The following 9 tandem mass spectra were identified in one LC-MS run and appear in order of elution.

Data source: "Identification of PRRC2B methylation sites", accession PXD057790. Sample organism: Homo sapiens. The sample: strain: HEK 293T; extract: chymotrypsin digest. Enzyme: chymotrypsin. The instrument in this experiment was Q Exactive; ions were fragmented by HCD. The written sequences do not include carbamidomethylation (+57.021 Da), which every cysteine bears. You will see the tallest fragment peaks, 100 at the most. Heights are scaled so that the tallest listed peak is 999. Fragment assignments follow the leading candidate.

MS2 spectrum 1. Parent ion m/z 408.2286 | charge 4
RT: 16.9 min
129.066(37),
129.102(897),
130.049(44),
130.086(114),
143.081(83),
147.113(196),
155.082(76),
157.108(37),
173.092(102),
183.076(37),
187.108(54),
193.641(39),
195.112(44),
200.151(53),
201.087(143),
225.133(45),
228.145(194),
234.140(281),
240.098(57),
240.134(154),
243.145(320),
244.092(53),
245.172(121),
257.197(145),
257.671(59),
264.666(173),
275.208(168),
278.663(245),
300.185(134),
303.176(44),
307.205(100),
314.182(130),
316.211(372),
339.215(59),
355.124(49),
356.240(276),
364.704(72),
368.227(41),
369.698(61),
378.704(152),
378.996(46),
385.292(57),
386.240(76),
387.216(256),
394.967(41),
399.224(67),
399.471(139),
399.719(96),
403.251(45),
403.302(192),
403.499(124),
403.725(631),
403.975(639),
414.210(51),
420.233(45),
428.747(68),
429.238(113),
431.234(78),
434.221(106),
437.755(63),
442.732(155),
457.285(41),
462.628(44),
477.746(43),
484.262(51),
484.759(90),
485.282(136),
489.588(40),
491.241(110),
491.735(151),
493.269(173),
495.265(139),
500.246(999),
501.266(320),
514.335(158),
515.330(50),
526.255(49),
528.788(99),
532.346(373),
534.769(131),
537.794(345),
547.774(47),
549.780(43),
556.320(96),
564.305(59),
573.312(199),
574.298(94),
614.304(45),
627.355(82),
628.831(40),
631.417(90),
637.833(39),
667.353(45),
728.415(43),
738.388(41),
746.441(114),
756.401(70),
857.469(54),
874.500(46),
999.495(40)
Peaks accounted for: y1-H2O = 129.102, y1-NH3 = 130.086, int AA = 143.081, y1 = 147.113, int EA-CO = 173.092, int EA-H2O = 183.076, y3-NH3^2+ = 193.641, a2 = 200.151, int EA = 201.087, b2 = 228.145, b4-H2O^2+ = 234.140, b4^2+ = 243.145, int QD = 244.092, y2-H2O = 257.197, y4-H2O^2+ = 257.671, y2 = 275.208, b5^2+ = 278.663, y5-H2O^2+ = 307.205, b6^2+ = 314.182, y5^2+ = 316.211, b3-NH3 = 339.215, b3 = 356.240, int EKK-H2O = 368.227, b7-H2O^2+ = 369.698, b7^2+ = 378.704, y3-H2O = 385.292, int EKK = 386.240, y3 = 403.302, parent-H2O^4+ = 403.725, parent-NH3^4+ = 403.975, y7-H2O^2+ = 428.747, y7-NH3^2+ = 429.238, b8-NH3^2+ = 434.221, y7^2+ = 437.755, b8^2+ = 442.732, a4 = 457.285, b4 = 485.282, b9-H2O^2+ = 491.241, b9-NH3^2+ = 491.735, y8-H2O^2+ = 493.269, b13^3+ = 495.265, b9^2+ = 500.246, y4-H2O = 514.335, y9-H2O^2+ = 528.788, y4 = 532.346, y9^2+ = 537.794, b10^2+ = 549.780, b5 = 556.320, y10-H2O^2+ = 564.305, y10^2+ = 573.312, b11^2+ = 614.304, b6 = 627.355, y11-H2O^2+ = 628.831, y5 = 631.417, y11^2+ = 637.833, b7-H2O = 738.388, y6 = 746.441, b7 = 756.401, y7-NH3 = 857.469, y7 = 874.500
Shortlist:
- RAKEAAEQDVEKKK	0.99
Source protein: Large ribosomal subunit protein eL13 (RPL13, P26373)

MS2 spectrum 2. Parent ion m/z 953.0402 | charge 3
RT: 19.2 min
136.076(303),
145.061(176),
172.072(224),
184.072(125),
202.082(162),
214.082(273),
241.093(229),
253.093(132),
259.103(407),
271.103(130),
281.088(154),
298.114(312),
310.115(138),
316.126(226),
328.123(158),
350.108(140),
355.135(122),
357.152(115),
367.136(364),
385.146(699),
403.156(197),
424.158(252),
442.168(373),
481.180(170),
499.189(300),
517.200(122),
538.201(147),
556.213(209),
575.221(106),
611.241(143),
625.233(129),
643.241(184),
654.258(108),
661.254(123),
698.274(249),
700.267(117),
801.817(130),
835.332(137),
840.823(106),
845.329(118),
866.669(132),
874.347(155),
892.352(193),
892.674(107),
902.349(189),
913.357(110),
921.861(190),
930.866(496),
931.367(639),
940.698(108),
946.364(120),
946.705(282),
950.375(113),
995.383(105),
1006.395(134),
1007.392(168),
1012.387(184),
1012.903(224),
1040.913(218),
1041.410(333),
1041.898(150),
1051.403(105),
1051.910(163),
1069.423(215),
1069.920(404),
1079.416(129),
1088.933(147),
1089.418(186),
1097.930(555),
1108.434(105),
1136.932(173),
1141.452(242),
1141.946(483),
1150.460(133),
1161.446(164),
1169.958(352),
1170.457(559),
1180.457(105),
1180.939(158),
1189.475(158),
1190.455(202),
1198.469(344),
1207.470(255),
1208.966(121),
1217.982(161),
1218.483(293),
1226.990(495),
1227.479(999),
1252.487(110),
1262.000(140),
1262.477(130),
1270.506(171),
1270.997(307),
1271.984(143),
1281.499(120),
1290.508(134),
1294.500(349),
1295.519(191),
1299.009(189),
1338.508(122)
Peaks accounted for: immonium Y = 136.076, int GS = 145.061, b3 = 172.072, int GGS-H2O = 184.072, int GGS = 202.082, b4-H2O = 241.093, b4 = 259.103, b5-H2O = 298.114, b5 = 316.126, b6-H2O = 385.146, b6 = 403.156, b7-H2O = 442.168, b8-H2O = 499.189, b8 = 517.200, b9-H2O = 556.213, y7 = 611.241, b10-H2O = 643.241, b10 = 661.254, y8 = 698.274, b11-H2O = 700.267, y20^2+ = 801.817, y9 = 835.332, y21^2+ = 845.329, y10-H2O = 874.347, y10 = 892.352, y23^2+ = 902.349, y24-H2O^2+ = 921.861, y24^2+ = 930.866, y11-H2O = 931.367, parent-H2O^3+ = 946.364, parent-NH3^3+ = 946.705, b14 = 995.383, y12 = 1006.395, y12 isotope = 1007.392, y25^2+ = 1012.387, y26^2+ = 1040.913, y26^2+ isotope = 1041.410, y27^2+ = 1069.423, y27^2+ isotope = 1069.920, b30^2+ = 1079.416, y28-H2O^2+ = 1088.933, y28-NH3^2+ = 1089.418, y28^2+ = 1097.930, y29^2+ = 1141.452, y29^2+ isotope = 1141.946, y14 = 1150.460, y30-NH3^2+ = 1161.446, y30^2+ = 1169.958, y30^2+ isotope = 1170.457, y15-H2O = 1189.475, y15-NH3 = 1190.455, y31^2+ = 1198.469, y15 = 1207.470, y32-H2O^2+ = 1217.982, y32-H2O^2+ isotope = 1218.483, y32^2+ = 1226.990, y33^2+ = 1270.506, y33^2+ isotope = 1270.997, y34-NH3^2+ = 1290.508, y16 = 1294.500, y34^2+ = 1299.009
Shortlist:
- GGGSGSGGGSGGGYGGGSGGGHSGGSGGGHSGGSGGNY with an M+2 precursor	0.99
Source protein: Keratin, type I cytoskeletal 9 (KRT9, P35527)

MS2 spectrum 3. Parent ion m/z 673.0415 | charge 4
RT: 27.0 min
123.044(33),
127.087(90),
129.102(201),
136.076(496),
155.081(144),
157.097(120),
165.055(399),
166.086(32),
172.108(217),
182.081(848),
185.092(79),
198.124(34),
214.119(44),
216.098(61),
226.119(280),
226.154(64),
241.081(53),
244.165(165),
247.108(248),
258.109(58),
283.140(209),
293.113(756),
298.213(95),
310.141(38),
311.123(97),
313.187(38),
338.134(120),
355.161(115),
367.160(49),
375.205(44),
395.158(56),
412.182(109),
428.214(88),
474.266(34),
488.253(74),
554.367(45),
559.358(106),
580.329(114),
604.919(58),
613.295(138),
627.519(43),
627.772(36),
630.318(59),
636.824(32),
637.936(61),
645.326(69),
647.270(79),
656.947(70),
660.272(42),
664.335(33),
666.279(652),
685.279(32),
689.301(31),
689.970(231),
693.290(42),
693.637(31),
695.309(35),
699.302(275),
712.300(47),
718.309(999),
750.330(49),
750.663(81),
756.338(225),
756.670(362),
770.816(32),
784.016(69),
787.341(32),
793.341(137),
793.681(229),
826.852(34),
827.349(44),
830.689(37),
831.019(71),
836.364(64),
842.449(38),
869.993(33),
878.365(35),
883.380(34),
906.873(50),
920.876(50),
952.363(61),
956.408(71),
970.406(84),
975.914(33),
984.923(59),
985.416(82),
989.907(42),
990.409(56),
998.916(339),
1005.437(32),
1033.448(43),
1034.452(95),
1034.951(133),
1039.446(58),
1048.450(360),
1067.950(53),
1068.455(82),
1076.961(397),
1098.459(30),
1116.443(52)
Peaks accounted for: int GP-CO = 127.087, immonium Y = 136.076, int GP = 155.081, b3^2+ = 157.097, y1 = 182.081, b2 = 185.092, int QP-CO = 198.124, int GVG = 214.119, int QP = 226.119, int PK = 226.154, int QE = 258.109, int GQP = 283.140, y2-H2O = 293.113, y2 = 311.123, b3 = 313.187, int PQE = 355.161, int GPQE = 412.182, b4 = 428.214, b6 = 613.295, b17^3+ = 647.270, y17^3+ = 660.272, b18^3+ = 666.279, b19^3+ = 699.302, b20^3+ = 718.309, b21^3+ = 750.663, b22^3+ = 793.341, b22^3+ isotope = 793.681, b14^2+ = 826.852, b14^2+ isotope = 827.349, b23^3+ = 836.364, b17^2+ = 970.406, y17^2+ = 989.907, b18-NH3^2+ = 990.409, b18^2+ = 998.916, b19-H2O^2+ = 1039.446, b19^2+ = 1048.450, b20-H2O^2+ = 1067.950, b20-NH3^2+ = 1068.455, b20^2+ = 1076.961, b10 = 1116.443
Shortlist:
- SPKDGQPCMDHDRQTGEGVGPQEY with an M+1 precursor	0.99
Source protein: Leucine--tRNA ligase, cytoplasmic (LARS1, Q9P2J5)

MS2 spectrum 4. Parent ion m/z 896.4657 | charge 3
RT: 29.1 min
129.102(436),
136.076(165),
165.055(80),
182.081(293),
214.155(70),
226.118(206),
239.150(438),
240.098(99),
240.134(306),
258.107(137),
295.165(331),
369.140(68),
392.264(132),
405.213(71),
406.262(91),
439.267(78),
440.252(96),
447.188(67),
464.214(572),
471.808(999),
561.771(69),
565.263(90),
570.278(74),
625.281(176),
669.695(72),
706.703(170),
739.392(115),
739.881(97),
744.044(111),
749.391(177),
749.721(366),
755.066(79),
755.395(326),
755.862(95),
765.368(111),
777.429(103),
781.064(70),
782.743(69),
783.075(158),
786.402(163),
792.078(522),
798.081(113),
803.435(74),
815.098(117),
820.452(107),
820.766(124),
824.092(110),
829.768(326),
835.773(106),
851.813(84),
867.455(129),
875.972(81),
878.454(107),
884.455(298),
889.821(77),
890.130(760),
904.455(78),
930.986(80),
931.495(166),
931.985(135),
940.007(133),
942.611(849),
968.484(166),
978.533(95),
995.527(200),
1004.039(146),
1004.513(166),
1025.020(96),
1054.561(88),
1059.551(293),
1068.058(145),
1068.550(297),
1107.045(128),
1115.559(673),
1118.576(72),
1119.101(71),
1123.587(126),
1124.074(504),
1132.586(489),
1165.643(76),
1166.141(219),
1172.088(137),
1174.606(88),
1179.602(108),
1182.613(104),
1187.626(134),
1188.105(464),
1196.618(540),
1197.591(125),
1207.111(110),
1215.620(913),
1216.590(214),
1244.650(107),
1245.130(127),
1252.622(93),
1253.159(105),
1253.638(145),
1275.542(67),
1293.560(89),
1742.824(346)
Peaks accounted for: immonium Y = 136.076, y1 = 182.081, b2-H2O = 239.150, int QE-H2O = 240.098, b2-NH3 = 240.134, int QE = 258.107, y2 = 295.165, y3-H2O = 405.213, b4-H2O = 439.267, b4-NH3 = 440.252, b13-NH3^2+ = 803.435, b14-NH3^2+ = 867.455, b14^2+ = 875.972, parent-H2O^3+ = 890.130, b15-NH3^2+ = 931.495, b15^2+ = 940.007, b16-NH3^2+ = 995.527, b16^2+ = 1004.039, b17-NH3^2+ = 1059.551, b17^2+ = 1068.058, b17^2+ isotope = 1068.550, y17-NH3^2+ = 1107.045, y17^2+ = 1115.559, b18-H2O^2+ = 1123.587, b18-NH3^2+ = 1124.074, b18^2+ = 1132.586, b19-NH3^2+ = 1188.105, b19^2+ = 1196.618, y19-NH3^2+ = 1207.111, y19^2+ = 1215.620, b20-NH3^2+ = 1244.650, b20^2+ = 1253.159
Shortlist:
- QKSLPPRFQRQQQQQQQEQLY with an M+1 precursor	0.99
Source protein: Protein PRRC2B (PRRC2B, Q5JSZ5)

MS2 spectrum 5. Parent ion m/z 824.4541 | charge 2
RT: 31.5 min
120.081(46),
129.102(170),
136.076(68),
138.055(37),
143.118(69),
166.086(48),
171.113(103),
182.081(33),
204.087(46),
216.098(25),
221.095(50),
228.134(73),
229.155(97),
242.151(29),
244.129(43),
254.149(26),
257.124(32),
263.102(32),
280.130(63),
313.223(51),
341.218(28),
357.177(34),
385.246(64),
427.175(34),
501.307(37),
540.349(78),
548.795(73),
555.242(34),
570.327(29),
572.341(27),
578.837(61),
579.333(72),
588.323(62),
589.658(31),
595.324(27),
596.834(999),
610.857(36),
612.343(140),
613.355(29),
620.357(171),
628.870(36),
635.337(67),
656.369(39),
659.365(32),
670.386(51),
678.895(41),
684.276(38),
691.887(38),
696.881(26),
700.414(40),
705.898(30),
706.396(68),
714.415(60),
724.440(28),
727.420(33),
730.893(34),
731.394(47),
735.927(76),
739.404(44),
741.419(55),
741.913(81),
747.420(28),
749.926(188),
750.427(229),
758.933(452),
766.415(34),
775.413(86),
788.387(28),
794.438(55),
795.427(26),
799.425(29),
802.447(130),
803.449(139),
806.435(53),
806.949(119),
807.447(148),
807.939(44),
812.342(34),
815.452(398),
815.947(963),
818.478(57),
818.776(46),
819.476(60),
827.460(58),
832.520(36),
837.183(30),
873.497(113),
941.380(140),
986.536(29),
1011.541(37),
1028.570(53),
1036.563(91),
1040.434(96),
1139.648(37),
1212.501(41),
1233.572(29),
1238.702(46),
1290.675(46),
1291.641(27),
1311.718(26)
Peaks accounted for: immonium Y = 136.076, a2 = 143.118, b2 = 171.113, y2 = 221.095, b3 = 228.134, int AGI = 242.151, int TAA = 244.129, a4 = 313.223, b4 = 341.218, int AGID = 357.177, b10-NH3^2+ = 570.327, b10^2+ = 578.837, b10^2+ isotope = 579.333, y10-NH3^2+ = 588.323, b6-NH3 = 595.324, y10^2+ = 596.834, b6 = 612.343, b12-NH3^2+ = 670.386, b12^2+ = 678.895, b13-NH3^2+ = 705.898, b13^2+ = 714.415, y13-NH3^2+ = 730.893, y13-NH3^2+ isotope = 731.394, y13^2+ = 739.404, b14-NH3^2+ = 741.419, b14^2+ = 749.926, b14^2+ isotope = 750.427, y14-NH3^2+ = 766.415, b7 = 775.413, parent-H2O^2+ = 815.452, parent-NH3^2+ = 815.947, y8 = 873.497, b9-NH3 = 1011.541, b9 = 1028.570, y9 = 1036.563, b10-NH3 = 1139.648, b11-NH3 = 1238.702, y11-NH3 = 1290.675
Shortlist:
- VAGIDRYPRKVTAAM	0.99
Source protein: Large ribosomal subunit protein eL27 (RPL27, P61353)

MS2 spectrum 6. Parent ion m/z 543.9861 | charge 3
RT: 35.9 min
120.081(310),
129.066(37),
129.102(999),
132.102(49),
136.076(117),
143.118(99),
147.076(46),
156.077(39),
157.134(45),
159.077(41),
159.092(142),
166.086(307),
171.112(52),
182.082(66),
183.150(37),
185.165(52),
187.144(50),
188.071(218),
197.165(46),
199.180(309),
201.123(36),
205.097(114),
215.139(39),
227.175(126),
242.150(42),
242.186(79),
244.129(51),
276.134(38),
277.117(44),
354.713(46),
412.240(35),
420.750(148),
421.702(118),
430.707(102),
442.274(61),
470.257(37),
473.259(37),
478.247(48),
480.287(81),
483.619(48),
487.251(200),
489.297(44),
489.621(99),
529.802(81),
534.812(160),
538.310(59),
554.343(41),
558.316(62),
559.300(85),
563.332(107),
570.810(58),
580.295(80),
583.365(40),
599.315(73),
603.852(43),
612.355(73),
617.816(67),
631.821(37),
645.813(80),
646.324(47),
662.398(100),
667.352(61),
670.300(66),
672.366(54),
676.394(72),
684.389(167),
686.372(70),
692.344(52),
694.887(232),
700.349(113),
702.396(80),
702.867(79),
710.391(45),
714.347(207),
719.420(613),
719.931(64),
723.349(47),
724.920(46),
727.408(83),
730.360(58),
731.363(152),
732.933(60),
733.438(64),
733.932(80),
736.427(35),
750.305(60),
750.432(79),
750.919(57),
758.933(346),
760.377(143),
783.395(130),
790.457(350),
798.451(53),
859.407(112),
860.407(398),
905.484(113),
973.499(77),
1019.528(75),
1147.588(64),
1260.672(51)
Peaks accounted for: immonium F = 120.081, y1 = 166.086, b2 = 242.186, y2-H2O = 276.134, y2-NH3 = 277.117, b7-NH3^2+ = 412.240, b7^2+ = 420.750, parent-NH3^3+ = 538.310, y4 = 563.332, b11-NH3^2+ = 603.852, y5 = 662.398, y12-NH3^2+ = 686.372, y12^2+ = 694.887, y6-NH3 = 702.396, y6 = 719.420, b13^2+ = 732.933, b13^2+ isotope = 733.438, y13^2+ = 758.933, y7 = 790.457, y8 = 905.484, y9 = 1019.528, y10 = 1147.588, y11 = 1260.672
Shortlist:
- IKKIQNDAGVRIQF	0.99

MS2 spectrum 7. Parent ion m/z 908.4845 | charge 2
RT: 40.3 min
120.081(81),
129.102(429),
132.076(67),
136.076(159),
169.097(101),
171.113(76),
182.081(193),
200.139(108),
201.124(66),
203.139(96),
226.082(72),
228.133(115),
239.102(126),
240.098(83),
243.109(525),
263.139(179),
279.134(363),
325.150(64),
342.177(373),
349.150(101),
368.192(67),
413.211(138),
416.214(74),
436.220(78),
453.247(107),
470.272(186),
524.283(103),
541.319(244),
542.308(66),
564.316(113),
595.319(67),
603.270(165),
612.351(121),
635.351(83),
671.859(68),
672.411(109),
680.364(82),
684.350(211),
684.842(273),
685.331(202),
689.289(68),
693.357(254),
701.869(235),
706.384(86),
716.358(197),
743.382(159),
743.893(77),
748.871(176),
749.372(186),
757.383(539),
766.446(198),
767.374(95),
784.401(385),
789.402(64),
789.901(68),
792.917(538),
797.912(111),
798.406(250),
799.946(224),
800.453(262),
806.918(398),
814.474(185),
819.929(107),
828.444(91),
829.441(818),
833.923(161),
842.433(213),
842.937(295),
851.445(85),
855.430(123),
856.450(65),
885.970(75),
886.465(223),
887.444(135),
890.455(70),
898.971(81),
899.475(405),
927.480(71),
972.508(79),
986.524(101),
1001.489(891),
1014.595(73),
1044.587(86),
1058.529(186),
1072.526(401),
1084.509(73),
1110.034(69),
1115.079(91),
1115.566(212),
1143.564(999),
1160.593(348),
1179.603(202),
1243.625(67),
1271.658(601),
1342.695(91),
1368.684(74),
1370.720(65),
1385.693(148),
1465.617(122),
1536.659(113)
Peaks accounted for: int IG = 171.113, int AK = 200.139, y2 = 203.139, int QV = 228.133, int NQ = 243.109, int NQV = 342.177, int NQVA = 413.211, int KNQV = 470.272, b5 = 603.270, b13-H2O^2+ = 684.350, b13-NH3^2+ = 684.842, b13^2+ = 693.357, b6 = 716.358, b14-NH3^2+ = 748.871, b14-NH3^2+ isotope = 749.372, b14^2+ = 757.383, b15-H2O^2+ = 797.912, b15-NH3^2+ = 798.406, y15^2+ = 799.946, y15^2+ isotope = 800.453, b15^2+ = 806.918, y8 = 814.474, b7 = 829.441, b16-NH3^2+ = 833.923, b16^2+ = 842.433, b16^2+ isotope = 842.937, b8 = 886.465, parent-H2O^2+ = 898.971, parent-NH3^2+ = 899.475, y10 = 986.524, b9 = 1001.489, b10 = 1072.526, a11 = 1115.566, b11 = 1143.564, b12 = 1271.658, b13-NH3 = 1368.684, b13 = 1385.693
Shortlist:
- TDTERLIGDAAKNQVAL with an M+1 precursor	0.99
Source protein: Heat shock 70 kDa protein 1A (HSPA1A, P0DMV8)

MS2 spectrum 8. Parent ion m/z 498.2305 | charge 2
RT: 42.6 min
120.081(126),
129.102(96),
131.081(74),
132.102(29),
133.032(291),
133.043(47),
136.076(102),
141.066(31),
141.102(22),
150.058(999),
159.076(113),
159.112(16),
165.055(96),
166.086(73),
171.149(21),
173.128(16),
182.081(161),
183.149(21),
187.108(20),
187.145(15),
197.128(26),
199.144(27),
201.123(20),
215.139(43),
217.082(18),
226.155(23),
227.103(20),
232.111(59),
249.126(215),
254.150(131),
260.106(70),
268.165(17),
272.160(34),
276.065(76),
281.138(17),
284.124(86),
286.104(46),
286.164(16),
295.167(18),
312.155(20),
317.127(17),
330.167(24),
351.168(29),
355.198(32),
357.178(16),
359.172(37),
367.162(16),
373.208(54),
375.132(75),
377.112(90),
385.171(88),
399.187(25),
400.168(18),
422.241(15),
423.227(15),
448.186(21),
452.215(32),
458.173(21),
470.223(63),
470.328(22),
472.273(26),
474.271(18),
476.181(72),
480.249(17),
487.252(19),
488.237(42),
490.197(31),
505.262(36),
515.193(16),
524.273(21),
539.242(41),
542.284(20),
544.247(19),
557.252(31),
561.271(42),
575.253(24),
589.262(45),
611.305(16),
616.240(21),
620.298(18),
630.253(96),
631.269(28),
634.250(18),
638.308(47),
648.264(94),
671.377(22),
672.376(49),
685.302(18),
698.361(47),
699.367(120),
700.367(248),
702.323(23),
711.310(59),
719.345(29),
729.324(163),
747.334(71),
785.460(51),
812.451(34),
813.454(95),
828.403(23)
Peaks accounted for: a2 = 131.081, immonium C(cam) = 133.043, b2-H2O = 141.066, y1 = 150.058, b2 = 159.076, y2 = 249.126, b3-H2O = 254.150, b3 = 272.160, int LTD-H2O = 312.155, int LTD = 330.167, b4-H2O = 355.198, int CVV = 359.172, b4 = 373.208, int DCV = 375.132, int TDC = 377.112, b5-H2O = 470.223, int TDCV = 476.181, b5 = 488.237, int LTDC = 490.197, b6-H2O = 630.253, b6 = 648.264, b7-H2O = 729.324, b7 = 747.334
Shortlist:
- GTLTDCVVM	0.99

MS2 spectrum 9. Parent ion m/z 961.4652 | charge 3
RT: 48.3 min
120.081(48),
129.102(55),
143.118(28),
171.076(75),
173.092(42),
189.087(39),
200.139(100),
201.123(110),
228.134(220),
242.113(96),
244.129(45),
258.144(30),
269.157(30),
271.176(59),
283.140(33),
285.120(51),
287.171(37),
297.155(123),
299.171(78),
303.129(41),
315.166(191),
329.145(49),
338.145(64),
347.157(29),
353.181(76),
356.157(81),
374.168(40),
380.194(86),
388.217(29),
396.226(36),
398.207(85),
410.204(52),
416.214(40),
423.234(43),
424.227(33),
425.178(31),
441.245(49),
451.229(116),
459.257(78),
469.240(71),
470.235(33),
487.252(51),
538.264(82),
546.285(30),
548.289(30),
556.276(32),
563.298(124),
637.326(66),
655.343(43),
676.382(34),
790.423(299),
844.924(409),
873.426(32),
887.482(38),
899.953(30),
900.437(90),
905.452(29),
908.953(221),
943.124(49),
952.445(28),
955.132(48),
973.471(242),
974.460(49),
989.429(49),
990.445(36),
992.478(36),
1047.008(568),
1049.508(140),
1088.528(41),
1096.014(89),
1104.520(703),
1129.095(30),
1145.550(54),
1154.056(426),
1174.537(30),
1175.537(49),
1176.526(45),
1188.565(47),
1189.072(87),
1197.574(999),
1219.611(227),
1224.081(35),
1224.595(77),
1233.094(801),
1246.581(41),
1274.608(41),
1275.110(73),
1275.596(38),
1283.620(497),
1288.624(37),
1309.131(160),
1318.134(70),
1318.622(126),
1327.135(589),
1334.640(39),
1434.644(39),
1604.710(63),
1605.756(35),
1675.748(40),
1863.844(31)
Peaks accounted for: immonium F = 120.081, int ST-H2O = 171.076, int TA = 173.092, int ST = 189.087, a3 = 200.139, int IS = 201.123, b3 = 228.134, int GIS = 258.144, a4 = 287.171, b4-H2O = 297.155, b4 = 315.166, int STAS = 347.157, a5 = 388.217, b5-H2O = 398.207, b5 = 416.214, a6 = 459.257, b6-H2O = 469.240, int PTRD = 470.235, b6 = 487.252, b7-H2O = 556.276, y5 = 563.298, b8-H2O = 655.343, y6 = 676.382, y7 = 790.423, y16^2+ = 844.924, y17-H2O^2+ = 899.953, y17-NH3^2+ = 900.437, y8 = 905.452, y17^2+ = 908.953, parent-NH3^3+ = 955.132, y18^2+ = 973.471, y9 = 992.478, y19^2+ = 1047.008, y10 = 1049.508, y20-NH3^2+ = 1096.014, y20^2+ = 1104.520, y21^2+ = 1154.056, b12-H2O = 1174.537, b12-H2O isotope = 1175.537, y22-H2O^2+ = 1188.565, y22-H2O^2+ isotope = 1189.072, y22^2+ = 1197.574, y12 = 1219.611, y23-H2O^2+ = 1224.081, y23^2+ = 1233.094, y24-H2O^2+ = 1274.608, y24-NH3^2+ = 1275.110, y24^2+ = 1283.620, y25-H2O^2+ = 1318.134, y25-NH3^2+ = 1318.622, y25^2+ = 1327.135, y13 = 1334.640
Shortlist:
- GGISTASVDFEQPTRDGLGSDNIGSRML with an M+2 precursor	0.99
Source protein: RNA-binding protein 10 (RBM10, P98175)